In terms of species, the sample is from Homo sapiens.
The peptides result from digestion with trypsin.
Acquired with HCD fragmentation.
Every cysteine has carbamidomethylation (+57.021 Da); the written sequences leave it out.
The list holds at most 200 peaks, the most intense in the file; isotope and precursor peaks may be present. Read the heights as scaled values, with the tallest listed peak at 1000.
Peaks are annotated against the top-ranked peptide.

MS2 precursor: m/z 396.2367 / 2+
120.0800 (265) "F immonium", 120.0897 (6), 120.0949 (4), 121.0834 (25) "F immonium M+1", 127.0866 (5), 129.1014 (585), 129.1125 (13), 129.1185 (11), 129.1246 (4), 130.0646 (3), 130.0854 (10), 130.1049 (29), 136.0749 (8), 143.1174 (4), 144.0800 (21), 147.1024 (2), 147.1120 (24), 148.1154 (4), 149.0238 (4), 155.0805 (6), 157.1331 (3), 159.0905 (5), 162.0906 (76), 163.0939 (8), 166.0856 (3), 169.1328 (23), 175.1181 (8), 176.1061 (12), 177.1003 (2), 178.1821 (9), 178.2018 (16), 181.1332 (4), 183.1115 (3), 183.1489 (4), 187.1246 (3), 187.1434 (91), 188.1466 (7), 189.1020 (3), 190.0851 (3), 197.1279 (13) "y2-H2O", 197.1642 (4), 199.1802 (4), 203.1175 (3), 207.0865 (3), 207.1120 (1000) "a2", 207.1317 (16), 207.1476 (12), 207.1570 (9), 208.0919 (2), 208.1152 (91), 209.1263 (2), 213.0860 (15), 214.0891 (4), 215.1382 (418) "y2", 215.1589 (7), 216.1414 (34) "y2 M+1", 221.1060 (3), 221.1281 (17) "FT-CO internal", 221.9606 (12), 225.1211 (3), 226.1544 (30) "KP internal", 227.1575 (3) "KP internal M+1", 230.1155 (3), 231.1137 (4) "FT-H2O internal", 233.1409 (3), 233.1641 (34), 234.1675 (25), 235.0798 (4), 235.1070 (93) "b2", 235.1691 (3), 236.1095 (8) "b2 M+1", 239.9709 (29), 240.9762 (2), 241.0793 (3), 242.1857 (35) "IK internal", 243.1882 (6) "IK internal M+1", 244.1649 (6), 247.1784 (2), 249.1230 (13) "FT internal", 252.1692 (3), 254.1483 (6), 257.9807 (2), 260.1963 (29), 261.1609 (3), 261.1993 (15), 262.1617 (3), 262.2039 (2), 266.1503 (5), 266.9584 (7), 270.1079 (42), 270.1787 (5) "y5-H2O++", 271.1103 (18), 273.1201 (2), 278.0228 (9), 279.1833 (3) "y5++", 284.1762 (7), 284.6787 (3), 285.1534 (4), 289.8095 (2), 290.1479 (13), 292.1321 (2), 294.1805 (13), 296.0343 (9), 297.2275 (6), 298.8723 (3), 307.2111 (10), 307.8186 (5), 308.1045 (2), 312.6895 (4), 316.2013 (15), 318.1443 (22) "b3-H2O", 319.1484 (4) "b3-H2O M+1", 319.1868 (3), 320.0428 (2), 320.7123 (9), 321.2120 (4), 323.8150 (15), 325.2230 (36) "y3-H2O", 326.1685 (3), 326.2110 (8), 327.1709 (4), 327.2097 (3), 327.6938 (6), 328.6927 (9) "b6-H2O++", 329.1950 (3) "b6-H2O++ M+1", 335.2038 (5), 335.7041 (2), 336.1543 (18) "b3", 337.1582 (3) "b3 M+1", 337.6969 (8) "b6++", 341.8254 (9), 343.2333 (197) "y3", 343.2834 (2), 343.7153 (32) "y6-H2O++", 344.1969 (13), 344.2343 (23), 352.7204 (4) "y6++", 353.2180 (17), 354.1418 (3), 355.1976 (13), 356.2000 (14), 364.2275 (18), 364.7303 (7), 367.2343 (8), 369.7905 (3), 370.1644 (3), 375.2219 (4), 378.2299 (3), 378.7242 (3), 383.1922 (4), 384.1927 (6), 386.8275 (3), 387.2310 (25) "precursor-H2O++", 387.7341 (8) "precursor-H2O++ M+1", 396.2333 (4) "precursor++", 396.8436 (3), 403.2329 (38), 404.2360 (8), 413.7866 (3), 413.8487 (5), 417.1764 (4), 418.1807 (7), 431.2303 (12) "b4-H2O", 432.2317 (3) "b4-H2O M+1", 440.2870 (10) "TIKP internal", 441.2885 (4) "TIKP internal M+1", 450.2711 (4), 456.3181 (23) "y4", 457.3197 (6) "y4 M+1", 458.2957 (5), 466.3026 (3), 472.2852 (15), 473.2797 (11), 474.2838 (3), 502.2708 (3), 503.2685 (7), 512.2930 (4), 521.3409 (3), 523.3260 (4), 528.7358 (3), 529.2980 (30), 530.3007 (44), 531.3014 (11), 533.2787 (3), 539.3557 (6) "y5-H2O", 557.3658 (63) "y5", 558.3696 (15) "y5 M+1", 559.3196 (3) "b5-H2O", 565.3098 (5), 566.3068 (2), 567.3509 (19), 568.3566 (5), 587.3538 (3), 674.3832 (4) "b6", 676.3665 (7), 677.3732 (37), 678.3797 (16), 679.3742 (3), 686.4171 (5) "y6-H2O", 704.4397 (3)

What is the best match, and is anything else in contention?
SFTIKPV
Assignment confidence: 90%
Next best: none